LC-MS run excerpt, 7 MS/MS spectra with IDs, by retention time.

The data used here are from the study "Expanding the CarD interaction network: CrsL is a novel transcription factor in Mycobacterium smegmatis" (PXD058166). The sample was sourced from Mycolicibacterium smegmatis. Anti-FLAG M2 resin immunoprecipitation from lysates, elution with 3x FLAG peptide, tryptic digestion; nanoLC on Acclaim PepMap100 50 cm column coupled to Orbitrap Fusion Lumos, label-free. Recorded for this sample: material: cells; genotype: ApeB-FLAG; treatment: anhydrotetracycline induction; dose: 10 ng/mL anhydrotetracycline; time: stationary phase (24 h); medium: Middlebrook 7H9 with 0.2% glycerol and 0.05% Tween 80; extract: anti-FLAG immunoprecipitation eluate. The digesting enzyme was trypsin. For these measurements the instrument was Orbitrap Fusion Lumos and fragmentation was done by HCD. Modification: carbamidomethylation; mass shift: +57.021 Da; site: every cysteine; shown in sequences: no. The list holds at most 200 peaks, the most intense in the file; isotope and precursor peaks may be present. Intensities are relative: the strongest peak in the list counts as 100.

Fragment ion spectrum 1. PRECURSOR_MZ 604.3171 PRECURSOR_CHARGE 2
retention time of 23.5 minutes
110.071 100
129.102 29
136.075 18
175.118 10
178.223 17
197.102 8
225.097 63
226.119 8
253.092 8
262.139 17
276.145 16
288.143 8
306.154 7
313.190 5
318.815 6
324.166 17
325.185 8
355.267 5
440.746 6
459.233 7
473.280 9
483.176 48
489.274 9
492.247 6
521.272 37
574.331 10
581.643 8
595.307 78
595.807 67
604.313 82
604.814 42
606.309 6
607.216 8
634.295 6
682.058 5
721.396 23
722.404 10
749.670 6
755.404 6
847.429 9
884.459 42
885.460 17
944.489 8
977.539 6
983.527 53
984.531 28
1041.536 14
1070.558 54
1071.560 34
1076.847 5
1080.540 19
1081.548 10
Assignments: 110.071 -> Imm-H, 136.075 -> Imm-Y, 175.118 -> y1, 197.102 -> a2, 225.097 -> b2, 306.154 -> b3-H2O, 324.166 -> b3, 473.280 -> y4, 574.331 -> y5, 595.307 -> parent-H2O²⁺, 595.807 -> parent-H2O²⁺ M+1, 604.313 -> parent²⁺, 604.814 -> parent²⁺ M+1, 634.295 -> b5, 721.396 -> y6, 722.404 -> y6 M+1, 884.459 -> y7, 885.460 -> y7 M+1, 983.527 -> y8, 984.531 -> y8 M+1, 1070.558 -> y9, 1071.560 -> y9 M+1
Ranking:
#1 HSVYFTQGIR (99%)
Mods: none

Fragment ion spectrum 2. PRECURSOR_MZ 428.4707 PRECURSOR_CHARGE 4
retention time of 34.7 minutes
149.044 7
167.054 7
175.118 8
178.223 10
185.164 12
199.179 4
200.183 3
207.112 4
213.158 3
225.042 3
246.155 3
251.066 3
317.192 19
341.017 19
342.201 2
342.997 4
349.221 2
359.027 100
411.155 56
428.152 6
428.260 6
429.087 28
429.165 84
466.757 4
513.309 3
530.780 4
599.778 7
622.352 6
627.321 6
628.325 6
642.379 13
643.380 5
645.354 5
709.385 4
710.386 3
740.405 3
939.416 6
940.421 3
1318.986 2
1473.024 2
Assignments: 175.118 -> y1, 246.155 -> y2, 317.192 -> y3, 513.309 -> y5, 530.780 -> y9²⁺, 599.778 -> b9²⁺
Ranking:
#1 MKYLDEFRDPVAAR (90%)
Mods: none
Species: Mycolicibacterium smegmatis

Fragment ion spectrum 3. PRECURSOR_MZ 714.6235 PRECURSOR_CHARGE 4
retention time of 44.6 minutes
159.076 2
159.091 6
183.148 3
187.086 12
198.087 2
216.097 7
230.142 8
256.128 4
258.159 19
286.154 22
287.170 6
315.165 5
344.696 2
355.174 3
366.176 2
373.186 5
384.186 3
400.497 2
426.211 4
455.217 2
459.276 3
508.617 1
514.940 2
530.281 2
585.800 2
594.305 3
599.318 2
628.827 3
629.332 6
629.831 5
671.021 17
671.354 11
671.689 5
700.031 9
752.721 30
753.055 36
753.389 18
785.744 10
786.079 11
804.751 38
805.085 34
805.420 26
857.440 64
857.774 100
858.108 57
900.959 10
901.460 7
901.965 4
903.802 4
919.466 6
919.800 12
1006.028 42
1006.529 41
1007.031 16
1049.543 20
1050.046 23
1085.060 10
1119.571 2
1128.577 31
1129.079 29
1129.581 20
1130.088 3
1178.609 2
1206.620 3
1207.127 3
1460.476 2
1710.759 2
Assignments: 159.076 -> internal-SA, 159.091 -> Imm-W, 198.087 -> internal-QS-H2O, 216.097 -> internal-QS, 230.142 -> y4²⁺, 256.128 -> internal-ASP, 258.159 -> a2, 286.154 -> b2, 315.165 -> internal-SAGV, 355.174 -> b3-H2O, 373.186 -> b3, 426.211 -> b4-H2O, 459.276 -> y4, 530.281 -> y10²⁺, 594.305 -> y11²⁺, 671.021 -> y19³⁺, 671.354 -> y19³⁺ M+1, 671.689 -> y19³⁺ M+2, 700.031 -> y20³⁺, 752.721 -> y22³⁺, 753.055 -> y22³⁺ M+1, 753.389 -> y22³⁺ M+2, 785.744 -> y23³⁺, 786.079 -> y23³⁺ M+1, 804.751 -> y24³⁺, 805.085 -> y24³⁺ M+1, 805.420 -> y24³⁺ M+2, 857.440 -> y26³⁺, 857.774 -> y26³⁺ M+1, 858.108 -> y26³⁺ M+2, 900.959 -> y17²⁺, 901.460 -> y17²⁺ M+1, 901.965 -> y17²⁺ M+2, 919.466 -> y27³⁺, 919.800 -> y27³⁺ M+1, 1006.028 -> y19²⁺, 1006.529 -> y19²⁺ M+1, 1007.031 -> y19²⁺ M+2, 1049.543 -> y20²⁺, 1050.046 -> y20²⁺ M+1, 1119.571 -> y22-H2O²⁺, 1128.577 -> y22²⁺, 1129.079 -> y22²⁺ M+1, 1129.581 -> y22²⁺ M+2, 1130.088 -> y22²⁺ M+3, 1206.620 -> y24²⁺, 1207.127 -> y24²⁺ M+1
Ranking:
#1 VWSAGVSASPLGKDLAEQSGVELDRAGR (90%)
Mods: none
Species: Mycolicibacterium smegmatis

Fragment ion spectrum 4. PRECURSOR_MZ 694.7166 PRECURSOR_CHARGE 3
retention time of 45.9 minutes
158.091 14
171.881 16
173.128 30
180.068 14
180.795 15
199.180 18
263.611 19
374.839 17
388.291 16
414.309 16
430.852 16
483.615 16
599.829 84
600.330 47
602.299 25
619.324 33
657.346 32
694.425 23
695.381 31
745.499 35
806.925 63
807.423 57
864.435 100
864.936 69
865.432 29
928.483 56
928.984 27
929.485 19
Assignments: 158.091 -> y1-NH3, 199.180 -> a2, 599.829 -> y11²⁺, 600.330 -> y11²⁺ M+1, 619.324 -> y16³⁺, 657.346 -> y12²⁺, 806.925 -> y14²⁺, 807.423 -> y14²⁺ M+1, 864.435 -> y15²⁺, 864.936 -> y15²⁺ M+1, 865.432 -> y15²⁺ M+2, 928.483 -> y16²⁺, 928.984 -> y16²⁺ M+1, 929.485 -> y16²⁺ M+2
Ranking:
#1 LLKDWLDARPAEVGLTER (90%)
Mods: none

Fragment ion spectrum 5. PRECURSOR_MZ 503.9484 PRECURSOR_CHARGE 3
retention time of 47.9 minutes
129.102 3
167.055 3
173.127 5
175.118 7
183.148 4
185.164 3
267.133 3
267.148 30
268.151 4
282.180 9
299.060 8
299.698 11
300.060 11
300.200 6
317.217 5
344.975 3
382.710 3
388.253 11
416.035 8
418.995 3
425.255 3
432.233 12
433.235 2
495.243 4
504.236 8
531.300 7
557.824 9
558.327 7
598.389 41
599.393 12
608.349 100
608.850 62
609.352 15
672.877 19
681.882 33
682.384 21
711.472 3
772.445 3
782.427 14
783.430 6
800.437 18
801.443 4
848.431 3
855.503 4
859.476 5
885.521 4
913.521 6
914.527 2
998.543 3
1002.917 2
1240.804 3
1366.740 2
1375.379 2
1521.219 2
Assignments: 175.118 -> y1, 267.148 -> a2, 268.151 -> a2 M+1, 432.233 -> y3, 433.235 -> y3 M+1, 531.300 -> y4, 557.824 -> y10²⁺, 558.327 -> y10²⁺ M+1, 608.349 -> y11²⁺, 608.850 -> y11²⁺ M+1, 609.352 -> y11²⁺ M+2, 672.877 -> y12-H2O²⁺, 681.882 -> y12²⁺, 682.384 -> y12²⁺ M+1, 848.431 -> b8-H2O, 859.476 -> y8, 998.543 -> y9-NH3
Ranking:
#1 FFTVRAGSLVAWR (99%)
Mods: none
Species: Mycolicibacterium smegmatis

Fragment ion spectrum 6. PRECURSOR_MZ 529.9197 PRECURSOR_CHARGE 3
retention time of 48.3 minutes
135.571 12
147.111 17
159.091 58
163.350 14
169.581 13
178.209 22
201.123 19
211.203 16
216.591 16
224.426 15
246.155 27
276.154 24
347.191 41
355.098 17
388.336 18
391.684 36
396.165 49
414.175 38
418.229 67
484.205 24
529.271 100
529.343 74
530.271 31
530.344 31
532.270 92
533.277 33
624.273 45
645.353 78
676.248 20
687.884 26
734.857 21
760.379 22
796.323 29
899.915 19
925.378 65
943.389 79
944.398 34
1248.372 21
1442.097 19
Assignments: 147.111 -> y1, 159.091 -> Imm-W, 276.154 -> y2, 347.191 -> y3, 396.165 -> b3-H2O, 414.175 -> b3, 418.229 -> y4, 532.270 -> y5, 533.277 -> y5 M+1, 624.273 -> b5-H2O, 645.353 -> y6, 760.379 -> y7, 925.378 -> b7-H2O, 943.389 -> b7, 944.398 -> b7 M+1
Ranking:
#1 EFHIDWDLNAAEK (99%)
Mods: none
Species: Mycolicibacterium smegmatis

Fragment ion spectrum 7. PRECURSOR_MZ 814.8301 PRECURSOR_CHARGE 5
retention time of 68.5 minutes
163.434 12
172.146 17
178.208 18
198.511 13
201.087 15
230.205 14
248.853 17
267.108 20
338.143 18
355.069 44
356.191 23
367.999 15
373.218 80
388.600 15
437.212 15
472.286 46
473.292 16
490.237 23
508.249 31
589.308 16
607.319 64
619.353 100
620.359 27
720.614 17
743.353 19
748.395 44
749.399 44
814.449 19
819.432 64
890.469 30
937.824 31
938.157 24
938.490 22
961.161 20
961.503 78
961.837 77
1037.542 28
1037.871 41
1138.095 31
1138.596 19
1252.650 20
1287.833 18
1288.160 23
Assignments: 201.087 -> internal-AE, 267.108 -> b2, 338.143 -> b3, 356.191 -> y3-NH3, 373.218 -> y3, 437.212 -> b4, 472.286 -> y4, 473.292 -> y4 M+1, 490.237 -> b5-H2O, 508.249 -> b5, 589.308 -> b6-H2O, 607.319 -> b6, 619.353 -> y5, 620.359 -> y5 M+1, 748.395 -> y6, 819.432 -> y7, 890.469 -> y8, 961.161 -> b29³⁺, 961.503 -> y9
Ranking:
#1 EHAVAVPAPGLVAIAGGKYTTYRVMAADAIDAAAEFVPTR (90%)
Mods: none
Species: Mycolicibacterium smegmatis